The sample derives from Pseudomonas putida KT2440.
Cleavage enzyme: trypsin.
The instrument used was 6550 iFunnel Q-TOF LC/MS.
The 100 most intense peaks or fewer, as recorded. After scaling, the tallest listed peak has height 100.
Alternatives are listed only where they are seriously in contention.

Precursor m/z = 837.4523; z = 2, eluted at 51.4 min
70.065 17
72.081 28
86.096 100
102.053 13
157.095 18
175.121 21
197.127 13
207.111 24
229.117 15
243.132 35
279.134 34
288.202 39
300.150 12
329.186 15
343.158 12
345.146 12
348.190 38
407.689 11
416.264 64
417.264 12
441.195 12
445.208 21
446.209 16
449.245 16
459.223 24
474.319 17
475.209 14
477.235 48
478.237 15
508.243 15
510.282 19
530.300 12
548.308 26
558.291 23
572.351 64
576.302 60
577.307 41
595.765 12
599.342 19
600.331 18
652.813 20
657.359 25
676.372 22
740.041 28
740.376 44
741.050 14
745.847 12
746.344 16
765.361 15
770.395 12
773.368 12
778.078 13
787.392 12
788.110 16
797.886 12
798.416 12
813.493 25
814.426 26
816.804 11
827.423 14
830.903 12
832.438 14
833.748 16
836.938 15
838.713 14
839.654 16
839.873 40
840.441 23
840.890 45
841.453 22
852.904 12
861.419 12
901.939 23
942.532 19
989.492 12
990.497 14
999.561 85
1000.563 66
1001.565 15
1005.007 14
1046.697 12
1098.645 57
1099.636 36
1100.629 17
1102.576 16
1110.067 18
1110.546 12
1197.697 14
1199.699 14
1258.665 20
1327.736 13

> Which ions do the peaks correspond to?
| m/z | ion |
|---|---|
| 175.12 | y(1) |
| 288.20 | y(2) |
| 416.26 | y(3) |
| 572.35 | y(5) |
| 813.49 | y(7) |
| 942.53 | y(8) |
| 999.56 | y(9) |
| 1098.65 | y(10) |
| 1197.70 | y(11) |
| 599.34 | y(11)(2+) |
| 348.19 | b(3) |
| 477.24 | b(4) |
| 576.30 | b(5) |
| 861.42 | b(8) |
| 989.49 | b(9) |
| 1102.58 | b(10) |
| 1258.67 | b(12) |
| 459.22 | b(4)-18 |
| 558.29 | b(5)-18 |
| 657.36 | b(6)-18 |
| 207.11 | a(2) |
| 548.31 | a(5) |
| 229.12 | internal-EV |
| 243.13 | internal-IE |
| 72.08 | imm. V |
| 86.10 | imm. L/I |
| 102.05 | imm. E |
| 417.26 | y(3) 13C |
| 478.24 | b(4) 13C |
| 577.31 | b(5) 13C |
| 990.50 | b(9) 13C |
| 1000.56 | y(9) 13C |
| 1001.57 | y(9) 13C2 |

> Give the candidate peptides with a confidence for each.
SFIEVVGEQLGVQLR
Confidence: 0.90
Not ruled out: none found